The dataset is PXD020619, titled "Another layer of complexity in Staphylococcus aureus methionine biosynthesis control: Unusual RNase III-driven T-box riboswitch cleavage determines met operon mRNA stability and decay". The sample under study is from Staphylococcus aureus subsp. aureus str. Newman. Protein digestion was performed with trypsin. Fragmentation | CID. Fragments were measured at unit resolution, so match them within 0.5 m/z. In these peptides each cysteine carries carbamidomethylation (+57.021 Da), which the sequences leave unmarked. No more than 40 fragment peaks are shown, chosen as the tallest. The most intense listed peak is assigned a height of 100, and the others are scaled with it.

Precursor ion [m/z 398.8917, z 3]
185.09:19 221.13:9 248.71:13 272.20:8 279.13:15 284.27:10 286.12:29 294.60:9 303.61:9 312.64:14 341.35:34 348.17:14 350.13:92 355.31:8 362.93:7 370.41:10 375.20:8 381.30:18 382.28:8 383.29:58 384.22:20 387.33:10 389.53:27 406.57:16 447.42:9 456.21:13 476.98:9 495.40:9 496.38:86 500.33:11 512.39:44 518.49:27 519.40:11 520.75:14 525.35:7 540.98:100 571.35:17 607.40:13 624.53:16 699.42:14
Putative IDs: {"GR(+10)FEAQLVEK(+8)": "99%"}
Elemental formula: C40[13C]12H85N9[15N]6O16; Monoisotopic mass: 1193.6523 Da; Explained intensity: 51%; Backbone bonds with an ion: 6 of 9; Neutral mass: 1193.653 Da; Order not shown by the fragments: G1-E4
Labelled peaks: {"248.71": "y4++", "284.27": "y2", "286.12": "b5++", "341.35": "b6-H2O++", "350.13": "b6++", "383.29": "y3", "384.22": "y3 13C", "447.42": "b8-H2O++", "496.38": "y4", "500.33": "b4", "520.75": "b9++", "571.35": "b5", "607.40": "y5-NH3", "624.53": "y5", "699.42": "b6"}